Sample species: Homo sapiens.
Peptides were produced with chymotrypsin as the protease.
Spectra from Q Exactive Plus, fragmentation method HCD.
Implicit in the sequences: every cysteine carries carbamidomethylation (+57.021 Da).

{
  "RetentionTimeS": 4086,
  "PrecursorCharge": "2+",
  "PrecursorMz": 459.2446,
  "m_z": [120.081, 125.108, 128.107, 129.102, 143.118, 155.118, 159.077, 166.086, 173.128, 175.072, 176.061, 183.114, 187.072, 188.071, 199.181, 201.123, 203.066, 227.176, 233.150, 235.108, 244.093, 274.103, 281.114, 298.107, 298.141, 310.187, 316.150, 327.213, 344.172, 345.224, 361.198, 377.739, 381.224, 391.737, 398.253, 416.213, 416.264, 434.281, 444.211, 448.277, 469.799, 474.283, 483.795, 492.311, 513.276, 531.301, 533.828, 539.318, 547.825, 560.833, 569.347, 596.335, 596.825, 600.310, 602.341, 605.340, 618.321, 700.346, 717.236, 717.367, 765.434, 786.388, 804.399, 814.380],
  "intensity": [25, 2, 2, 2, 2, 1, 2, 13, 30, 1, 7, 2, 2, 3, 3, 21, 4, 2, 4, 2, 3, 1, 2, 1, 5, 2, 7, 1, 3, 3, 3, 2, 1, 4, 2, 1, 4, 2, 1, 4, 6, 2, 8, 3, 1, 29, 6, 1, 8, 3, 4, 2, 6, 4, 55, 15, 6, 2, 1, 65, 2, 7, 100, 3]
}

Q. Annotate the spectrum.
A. 159.08: int(DA-CO) | 173.13: a2 | 175.07: int(SD-CO) | 183.11: b2-H2O | 187.07: int(DA) | 201.12: b2 | 203.07: int(SD) | 244.09: int(DAG) | 274.10: int(SDA) | 298.14: b3-H2O | 316.15: b3 | 327.21: int(GLR) | 344.17: y2-NH3 | 361.20: y2 | 398.25: int(AGLR) | 416.21: a5 | 444.21: b5 | 474.28: y3 | 531.30: y4 | 602.34: y5 | 700.35: y6-NH3 | 717.37: y6 | 786.39: y7-H2O | 804.40: y7

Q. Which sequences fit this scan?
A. ISDAGLRW
Probability: 99%

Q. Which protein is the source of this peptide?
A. LETM1 domain-containing protein 1 (LETMD1, Q6P1Q0), residues 205 to 212.